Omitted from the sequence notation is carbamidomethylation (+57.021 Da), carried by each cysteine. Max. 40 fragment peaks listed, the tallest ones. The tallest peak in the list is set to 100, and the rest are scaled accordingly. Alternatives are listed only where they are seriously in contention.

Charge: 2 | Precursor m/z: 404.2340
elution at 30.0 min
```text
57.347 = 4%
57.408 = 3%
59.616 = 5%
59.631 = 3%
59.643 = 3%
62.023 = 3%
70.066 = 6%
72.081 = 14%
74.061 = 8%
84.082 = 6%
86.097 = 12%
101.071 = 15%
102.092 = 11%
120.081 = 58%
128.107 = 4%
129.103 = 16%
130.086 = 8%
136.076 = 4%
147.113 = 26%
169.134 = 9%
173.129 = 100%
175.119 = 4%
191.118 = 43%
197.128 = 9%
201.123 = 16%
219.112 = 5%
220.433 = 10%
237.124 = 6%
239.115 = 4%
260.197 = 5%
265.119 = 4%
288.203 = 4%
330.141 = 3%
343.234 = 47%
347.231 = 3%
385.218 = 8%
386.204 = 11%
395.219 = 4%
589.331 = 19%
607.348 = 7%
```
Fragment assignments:
ion	m/z
imm P	70.066
imm V	72.081
a1	74.061
imm K-NH3	84.082
y1-H2O	129.103
y1-NH3	130.086
imm Y	136.076
y1	147.113
internal-PV-CO	169.134
a2	173.129
internal-PV	197.128
b2	201.123
internal-TY-CO	237.124
internal-TY	265.119
y3	343.234
y5-H2O	589.331
y5	607.348
Peptide call: TVTYPVK [80%]
Precursor neutral mass: 806.453 Da

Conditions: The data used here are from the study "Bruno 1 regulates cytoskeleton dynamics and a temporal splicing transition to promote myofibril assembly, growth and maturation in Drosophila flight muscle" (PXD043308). The sample was sourced from Drosophila melanogaster. Experimental condition: material: flight muscle. The digestion used trypsin. Setup: Q Exactive HF, HCD.